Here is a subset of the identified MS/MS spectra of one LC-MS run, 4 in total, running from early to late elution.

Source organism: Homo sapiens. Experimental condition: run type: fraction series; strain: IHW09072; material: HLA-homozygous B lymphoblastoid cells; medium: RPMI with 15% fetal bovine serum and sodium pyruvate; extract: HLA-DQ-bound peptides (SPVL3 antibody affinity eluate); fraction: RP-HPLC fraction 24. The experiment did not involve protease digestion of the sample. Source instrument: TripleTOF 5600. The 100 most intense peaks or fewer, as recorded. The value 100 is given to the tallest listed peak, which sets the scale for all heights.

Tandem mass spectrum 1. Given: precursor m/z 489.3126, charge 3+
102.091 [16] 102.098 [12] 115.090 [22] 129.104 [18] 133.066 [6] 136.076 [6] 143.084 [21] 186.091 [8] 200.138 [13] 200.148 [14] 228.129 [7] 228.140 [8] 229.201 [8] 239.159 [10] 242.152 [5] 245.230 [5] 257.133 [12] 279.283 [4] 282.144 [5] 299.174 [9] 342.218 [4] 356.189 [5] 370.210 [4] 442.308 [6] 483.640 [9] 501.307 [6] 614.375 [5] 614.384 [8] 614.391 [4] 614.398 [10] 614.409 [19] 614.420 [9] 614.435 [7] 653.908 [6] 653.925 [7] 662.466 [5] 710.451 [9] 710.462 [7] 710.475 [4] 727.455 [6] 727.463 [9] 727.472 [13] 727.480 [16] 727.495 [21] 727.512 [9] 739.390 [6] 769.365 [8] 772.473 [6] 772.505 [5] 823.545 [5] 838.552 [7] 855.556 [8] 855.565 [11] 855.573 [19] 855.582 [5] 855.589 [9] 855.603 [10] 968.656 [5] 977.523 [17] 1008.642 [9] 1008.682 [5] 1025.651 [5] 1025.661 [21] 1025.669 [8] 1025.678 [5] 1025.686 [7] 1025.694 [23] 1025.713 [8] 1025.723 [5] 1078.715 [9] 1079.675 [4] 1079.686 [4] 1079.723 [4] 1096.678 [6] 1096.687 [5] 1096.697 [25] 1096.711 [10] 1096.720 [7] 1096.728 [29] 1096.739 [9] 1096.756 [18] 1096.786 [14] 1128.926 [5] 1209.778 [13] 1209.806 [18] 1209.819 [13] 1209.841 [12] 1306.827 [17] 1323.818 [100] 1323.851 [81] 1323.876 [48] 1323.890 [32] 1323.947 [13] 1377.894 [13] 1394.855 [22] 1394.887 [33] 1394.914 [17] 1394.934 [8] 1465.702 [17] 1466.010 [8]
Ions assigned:
501.307  y4
614.398  y5 +L
727.480  y6 +I
855.573  y7 +K
968.656  y8 +L
1025.686  y9 +G
1096.720  y10 +A
1209.806  y11 +L
1323.851  y12 +N
1394.887  y13 +A
143.084  b2 +AA
370.210  b4 +NL
710.451  y6-NH3
838.552  y7-NH3
1008.642  y9-NH3
1079.686  y10-NH3
1306.827  y12-NH3
653.908  y12-NH3^2
115.090  a2
342.218  a4
483.640  p-NH3^3
242.152  int LAG
299.174  int ANL
356.189  int NLAG
ID: AANLAGLKILRVIN [confident, 99%]

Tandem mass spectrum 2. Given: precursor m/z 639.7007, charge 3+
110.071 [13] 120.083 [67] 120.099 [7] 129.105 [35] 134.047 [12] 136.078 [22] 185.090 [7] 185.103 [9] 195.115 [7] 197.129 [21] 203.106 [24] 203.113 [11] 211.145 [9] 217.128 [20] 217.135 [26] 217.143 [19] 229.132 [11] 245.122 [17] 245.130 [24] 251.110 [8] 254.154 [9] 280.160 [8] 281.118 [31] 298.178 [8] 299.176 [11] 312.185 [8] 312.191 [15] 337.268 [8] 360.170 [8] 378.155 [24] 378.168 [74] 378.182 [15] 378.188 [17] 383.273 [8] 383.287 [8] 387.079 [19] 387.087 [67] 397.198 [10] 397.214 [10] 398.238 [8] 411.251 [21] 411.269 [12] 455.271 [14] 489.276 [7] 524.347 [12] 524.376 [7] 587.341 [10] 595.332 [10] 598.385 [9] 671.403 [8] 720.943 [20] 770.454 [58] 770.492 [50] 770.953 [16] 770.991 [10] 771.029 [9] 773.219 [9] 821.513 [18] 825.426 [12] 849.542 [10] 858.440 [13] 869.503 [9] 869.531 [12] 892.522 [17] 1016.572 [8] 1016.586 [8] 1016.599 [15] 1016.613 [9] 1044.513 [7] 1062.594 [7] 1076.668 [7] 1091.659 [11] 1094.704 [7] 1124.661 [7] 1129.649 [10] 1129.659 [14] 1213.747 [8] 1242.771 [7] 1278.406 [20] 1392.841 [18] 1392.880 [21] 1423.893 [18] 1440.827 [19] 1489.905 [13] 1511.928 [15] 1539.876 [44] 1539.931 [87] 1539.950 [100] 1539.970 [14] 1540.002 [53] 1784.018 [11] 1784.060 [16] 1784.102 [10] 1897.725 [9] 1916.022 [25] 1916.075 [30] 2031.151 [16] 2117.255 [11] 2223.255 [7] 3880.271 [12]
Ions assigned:
134.047  y1 +D
281.118  y2 +F
378.168  y3 +P
197.129  b2 +VP
298.178  b3 +T
411.269  b4 +I
524.347  b5 +I
1094.704  b10
1392.841  b13 +QVA
1539.931  b14 +F
770.454  b14^2
1784.060  b16 +PF
892.522  b16^2
280.160  b3-H2O
849.542  b8-H2O
1076.668  b10-H2O
383.273  a4
1511.928  a14
299.176  int QVA
312.191  int PTI
398.238  int VQVA
120.083  imm. F
770.953  b14^2 iso1
ID: VPTIIKQSKVQVAFPFD [confident, 99%]

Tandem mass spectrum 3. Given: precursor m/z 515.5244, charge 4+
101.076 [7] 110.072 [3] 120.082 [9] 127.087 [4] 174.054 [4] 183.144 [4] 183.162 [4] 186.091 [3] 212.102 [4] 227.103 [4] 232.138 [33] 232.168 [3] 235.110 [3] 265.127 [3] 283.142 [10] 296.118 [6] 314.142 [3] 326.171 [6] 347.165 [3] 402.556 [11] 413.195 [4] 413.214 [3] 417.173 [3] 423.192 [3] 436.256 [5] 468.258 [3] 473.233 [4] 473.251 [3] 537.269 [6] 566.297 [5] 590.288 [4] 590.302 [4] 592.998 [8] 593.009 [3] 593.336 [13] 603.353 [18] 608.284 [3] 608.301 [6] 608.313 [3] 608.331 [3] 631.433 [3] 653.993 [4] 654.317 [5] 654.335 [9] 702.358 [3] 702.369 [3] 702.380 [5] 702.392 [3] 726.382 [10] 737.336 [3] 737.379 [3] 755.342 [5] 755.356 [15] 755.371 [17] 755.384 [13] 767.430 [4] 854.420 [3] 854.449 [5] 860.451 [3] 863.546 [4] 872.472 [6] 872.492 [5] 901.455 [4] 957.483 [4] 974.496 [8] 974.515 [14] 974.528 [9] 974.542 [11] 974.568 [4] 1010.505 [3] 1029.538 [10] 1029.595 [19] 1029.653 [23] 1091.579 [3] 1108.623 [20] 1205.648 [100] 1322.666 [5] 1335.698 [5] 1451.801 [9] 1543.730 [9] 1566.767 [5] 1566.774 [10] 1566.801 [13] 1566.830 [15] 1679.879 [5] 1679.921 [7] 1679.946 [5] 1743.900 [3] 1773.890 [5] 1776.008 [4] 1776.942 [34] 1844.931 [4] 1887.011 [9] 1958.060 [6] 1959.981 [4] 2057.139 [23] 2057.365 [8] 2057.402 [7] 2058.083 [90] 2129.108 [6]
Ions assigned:
232.138  y2 +GR
347.165  y3 +D
654.335  y6 +HAV
1108.623  y10
1205.648  y11 +P
402.556  y11^3
1451.801  y13 +FV
726.382  y13^2
1566.801  y14 +D
1679.879  y15 +I
1776.942  y16 +P
592.998  y16^3
283.142  b3 +GPQ
608.301  b6 +PID
755.371  b7 +F
854.449  b8 +V
1091.579  y10-NH3
1887.011  y17-H2O
265.127  b3-H2O
590.288  b6-H2O
737.379  b7-H2O
127.087  a2
326.171  int PID
423.192  int HAVD
436.256  int PQPI
473.233  int PIDF
110.072  imm. H
120.082  imm. F
593.336  y16^3 iso1
ID: GPQPIDFVPNALRHAVDGR [confident, 99%]

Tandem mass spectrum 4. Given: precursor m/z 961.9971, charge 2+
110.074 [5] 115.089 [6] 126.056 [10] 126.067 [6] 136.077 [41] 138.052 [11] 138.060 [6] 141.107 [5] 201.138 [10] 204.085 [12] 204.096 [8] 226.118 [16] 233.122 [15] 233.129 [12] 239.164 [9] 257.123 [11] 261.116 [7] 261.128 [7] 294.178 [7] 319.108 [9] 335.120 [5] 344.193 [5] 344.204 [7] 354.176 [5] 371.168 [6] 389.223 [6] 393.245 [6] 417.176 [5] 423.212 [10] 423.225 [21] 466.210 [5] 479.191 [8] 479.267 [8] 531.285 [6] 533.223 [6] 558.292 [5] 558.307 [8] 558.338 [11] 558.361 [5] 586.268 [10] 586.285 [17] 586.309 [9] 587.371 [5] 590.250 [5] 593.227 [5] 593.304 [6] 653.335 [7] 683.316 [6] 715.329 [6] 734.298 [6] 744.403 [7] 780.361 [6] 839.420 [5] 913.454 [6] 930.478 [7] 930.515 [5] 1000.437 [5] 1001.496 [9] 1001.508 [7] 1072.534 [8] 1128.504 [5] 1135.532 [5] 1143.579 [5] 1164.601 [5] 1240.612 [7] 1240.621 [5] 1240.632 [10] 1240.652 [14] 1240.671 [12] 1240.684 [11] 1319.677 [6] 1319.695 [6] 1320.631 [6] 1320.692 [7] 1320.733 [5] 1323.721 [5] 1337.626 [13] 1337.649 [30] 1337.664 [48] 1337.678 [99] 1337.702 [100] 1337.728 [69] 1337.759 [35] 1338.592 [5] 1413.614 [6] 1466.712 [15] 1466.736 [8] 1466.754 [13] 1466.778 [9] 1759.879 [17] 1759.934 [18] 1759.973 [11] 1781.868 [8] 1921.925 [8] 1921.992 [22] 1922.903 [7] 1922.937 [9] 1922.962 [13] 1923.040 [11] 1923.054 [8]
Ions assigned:
558.338  y5
744.403  y7 +GE
930.478  y8 +W
1001.508  y9 +A
1072.534  y10 +A
1143.579  y11 +A
1240.652  y12 +P
1337.702  y13 +P
1466.736  y14 +E
1759.934  y17 +PPV
261.128  b2 +YP
586.285  b5 +PVE
683.316  b6 +P
780.361  b7 +P
913.454  y8-NH3
1319.677  y13-H2O
1320.692  y13-NH3
233.129  a2
558.292  a5
1922.962  p
294.178  int PPV
423.225  int PPVE
136.077  imm. Y
ID: YPPVEPPAAAWGEIRNVG [confident, 99%]